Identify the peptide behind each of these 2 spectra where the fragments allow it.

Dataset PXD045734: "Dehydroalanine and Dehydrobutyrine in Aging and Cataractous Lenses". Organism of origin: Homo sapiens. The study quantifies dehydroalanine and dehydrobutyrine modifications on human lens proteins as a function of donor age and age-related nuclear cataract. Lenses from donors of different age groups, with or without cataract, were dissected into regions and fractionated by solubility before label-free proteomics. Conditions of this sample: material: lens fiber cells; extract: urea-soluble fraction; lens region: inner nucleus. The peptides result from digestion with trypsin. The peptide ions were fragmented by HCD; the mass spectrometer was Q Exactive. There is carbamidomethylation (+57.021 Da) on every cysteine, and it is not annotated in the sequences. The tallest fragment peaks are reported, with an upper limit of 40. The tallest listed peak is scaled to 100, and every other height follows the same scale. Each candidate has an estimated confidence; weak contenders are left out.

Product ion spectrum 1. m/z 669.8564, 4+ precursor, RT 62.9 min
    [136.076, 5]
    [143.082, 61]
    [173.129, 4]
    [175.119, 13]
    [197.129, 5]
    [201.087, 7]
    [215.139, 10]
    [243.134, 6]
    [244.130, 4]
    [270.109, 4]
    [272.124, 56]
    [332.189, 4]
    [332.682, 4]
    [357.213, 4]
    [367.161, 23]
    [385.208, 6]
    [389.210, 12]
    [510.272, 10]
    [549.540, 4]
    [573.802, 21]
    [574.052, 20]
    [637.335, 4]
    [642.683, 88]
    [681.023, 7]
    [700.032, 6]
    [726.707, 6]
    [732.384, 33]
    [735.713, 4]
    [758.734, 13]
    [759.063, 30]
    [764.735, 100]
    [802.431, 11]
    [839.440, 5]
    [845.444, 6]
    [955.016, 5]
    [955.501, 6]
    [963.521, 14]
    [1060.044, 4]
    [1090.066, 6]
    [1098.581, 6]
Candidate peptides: {"AAELPPGN[Deamidated]YRLVVFELENFQGRR": "75%", "AAELPPGNYRLVVFELENFQGRR selected as M+1": "20%"}
The extra dalton could be deamidation or an isotope peak.
Fragment assignments (top candidate): 764.735 y19^3+ | 642.683 y15^3+ | 143.082 b2 | 272.124 b3 | 732.384 y18^3+ | 367.161 internal-PPGN[Deamidated] | 963.521 y15^2+ | 175.119 y1 | 389.210 y6^2+ | 802.431 y20^3+ | 215.139 internal-EL-CO | 510.272 y8^2+ | 201.087 internal-AE | 681.023 y16^3+ | 845.444 y21^3+ | 243.134 internal-EL | 700.032 y17^3+ | 385.208 b4 | 136.076 Y immonium | 955.016 y15-NH3^2+ | 357.213 a4 | 270.109 internal-PGN[Deamidated] | 244.130 a3 | 332.189 y5^2+

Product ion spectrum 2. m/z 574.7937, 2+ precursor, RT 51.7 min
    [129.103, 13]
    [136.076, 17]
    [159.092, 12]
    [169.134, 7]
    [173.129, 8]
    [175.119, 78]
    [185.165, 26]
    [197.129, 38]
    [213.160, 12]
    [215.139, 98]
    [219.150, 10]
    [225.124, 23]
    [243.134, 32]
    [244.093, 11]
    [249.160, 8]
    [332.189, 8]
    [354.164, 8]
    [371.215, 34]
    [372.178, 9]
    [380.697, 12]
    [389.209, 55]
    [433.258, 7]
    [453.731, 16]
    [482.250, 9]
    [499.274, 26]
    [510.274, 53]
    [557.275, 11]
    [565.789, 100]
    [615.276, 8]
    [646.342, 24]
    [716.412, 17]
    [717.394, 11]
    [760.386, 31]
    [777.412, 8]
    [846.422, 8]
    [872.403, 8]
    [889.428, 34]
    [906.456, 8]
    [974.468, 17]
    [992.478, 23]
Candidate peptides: {"ELENFQGRR": "99%"}
Fragment assignments: 565.789 precursor-H2O^2+ | 215.139 a2 | 175.119 y1 | 389.209 y6^2+ | 510.274 y8^2+ | 371.215 y3-NH3 | 889.428 y7-NH3 | 243.134 b2 | 760.386 y6-NH3 | 499.274 y4-NH3 | 646.342 y5-NH3 | 225.124 b2-H2O | 974.468 b8 | 453.731 y7^2+ | 380.697 y6-NH3^2+ | 244.093 internal-EN | 372.178 b3 | 777.412 y6 | 354.164 b3-H2O | 906.456 y7 | 332.189 y5^2+ | 615.276 b5-H2O